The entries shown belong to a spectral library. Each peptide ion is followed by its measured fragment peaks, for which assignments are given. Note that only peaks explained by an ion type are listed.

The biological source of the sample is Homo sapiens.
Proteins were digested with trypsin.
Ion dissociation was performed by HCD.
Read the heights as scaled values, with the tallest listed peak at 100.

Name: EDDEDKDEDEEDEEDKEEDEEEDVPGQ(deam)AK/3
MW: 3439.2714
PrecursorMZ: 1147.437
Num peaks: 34
129.103 21 y1-H2O
130.086 5 y1-NH3
147.113 9 y1
218.150 16 y2
227.067 8 b2-H2O
244.130 8 DK internal
245.078 8 b2
258.109 4 GQ(deam)A internal
259.093 7 EE internal
284.124 16 PGQ(deam) internal
329.182 5 y3-H2O
342.094 10 b3-H2O
355.161 18 PGQ(deam)A internal
356.109 5 EDE-H2O internal
373.172 7 EDK internal
374.121 6 EDE internal
404.214 6 y4
471.137 4 b4-H2O
501.267 100 y5
502.216 7 EEDK internal
600.338 15 y6
604.178 6 b5
829.286 4 b7-H2O
847.301 7 b7
958.324 4 b8-H2O
976.344 5 b8
1073.359 7 b9-H2O
1084.494 21 y10-H2O
1091.368 6 b9
1346.572 6 y12
1363.469 5 b22++
1412.471 4 b23-NH3++
1475.611 7 y13
1722.567 3 b14
Confidence: firm, 99%

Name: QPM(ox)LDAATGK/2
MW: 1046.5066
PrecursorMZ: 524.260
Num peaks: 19
101.071 16 a1
101.107 8 immonium K
129.102 100 y1-H2O
130.086 28 y1-NH3
147.113 48 y1
186.123 8 y2-H2O
204.135 37 y2
208.108 12 b2-H2O
209.091 18 b2-NH3
305.183 24 y3
356.128 36 b3-NH3
376.223 7 y4
447.259 15 y5
515.255 21 precursor-H2O++
562.281 27 y6
584.248 13 b5-NH3
658.341 61 y7-NH3
675.366 20 y7
725.339 10 b7-H2O
Confidence: firm, 99%

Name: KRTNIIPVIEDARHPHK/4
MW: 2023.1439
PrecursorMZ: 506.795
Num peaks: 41
110.072 15 immonium H
129.103 8 y1-H2O
130.087 4 y1-NH3
147.113 9 y1
169.134 37 PV-CO internal
197.129 32 PV internal
207.124 8 HP-CO internal
235.119 15 HP internal
266.161 6 y2-H2O
284.172 11 y2
298.680 12 b5-NH3++
307.193 20 b5++
310.213 6 IPV internal
355.222 5 b6-NH3++
363.214 6 y3-H2O
363.734 4 b6++
373.215 8 y6++
381.225 20 y3
433.571 4 y11+++
439.255 4 PVIE internal
483.268 9 b4-NH3
500.273 4 y4-H2O
500.294 19 b4
542.787 4 y9-H2O++
551.792 16 y9++
554.282 8 PVIED internal
585.383 37 a5
596.352 11 b5-NH3
601.326 11 y10++
613.378 71 b5
640.847 16 y11-H2O++
649.852 100 y11++
674.385 3 y5
698.468 11 a6
726.463 14 b6
745.422 15 y6
860.449 11 y7
989.492 17 y8
1085.555 3 y9-NH3
1102.574 25 y9
1201.642 4 y10
Confidence: firm, 99%

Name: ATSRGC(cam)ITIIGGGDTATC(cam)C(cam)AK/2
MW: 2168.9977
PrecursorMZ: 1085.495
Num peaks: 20
129.102 6 y1-H2O
133.042 12 immonium C(cam)
147.113 21 y1
218.148 25 y2
378.180 41 y3
416.225 9 b4
538.212 47 y4
639.255 34 y5
710.307 13 y6
746.374 16 b7
811.338 31 y7
960.492 49 b9
983.408 11 y9
1073.575 100 b10
1076.500 22 precursor-H2O++
1097.432 79 y11
1130.602 23 b11
1210.520 46 y12
1359.664 50 b14
1531.761 31 b16
Confidence: good, 90%